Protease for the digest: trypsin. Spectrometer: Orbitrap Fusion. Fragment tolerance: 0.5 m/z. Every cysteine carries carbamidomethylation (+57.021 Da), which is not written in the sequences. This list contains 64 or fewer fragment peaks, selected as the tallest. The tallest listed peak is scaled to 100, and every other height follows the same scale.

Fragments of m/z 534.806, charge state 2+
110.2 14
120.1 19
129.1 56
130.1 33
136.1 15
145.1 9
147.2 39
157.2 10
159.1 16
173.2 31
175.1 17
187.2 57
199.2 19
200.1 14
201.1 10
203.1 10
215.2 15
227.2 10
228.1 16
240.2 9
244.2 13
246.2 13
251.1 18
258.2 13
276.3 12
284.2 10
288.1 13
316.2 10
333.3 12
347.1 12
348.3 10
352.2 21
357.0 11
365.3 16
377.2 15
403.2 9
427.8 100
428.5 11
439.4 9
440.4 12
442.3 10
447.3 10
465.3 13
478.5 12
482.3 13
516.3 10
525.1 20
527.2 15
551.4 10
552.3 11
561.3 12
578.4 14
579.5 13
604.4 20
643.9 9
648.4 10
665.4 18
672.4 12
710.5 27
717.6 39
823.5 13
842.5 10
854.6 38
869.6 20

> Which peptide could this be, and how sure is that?
TIHLNITEK
Estimated probability: 99%

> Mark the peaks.
imm H 110.2 | y1 147.2 | a2 187.2 | b2 215.2 | y2-18 258.2 | y2 276.3 | b3 352.2 | y3 377.2 | y7^2+ 427.8 | b4-18 447.3 | b4 465.3 | y5 604.4 | y6 717.6 | y7 854.6

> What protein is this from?
Dihydroxy-acid dehydratase (ilvD, P57656), residues 555 to 563.

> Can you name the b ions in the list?
b2, b3 and b4.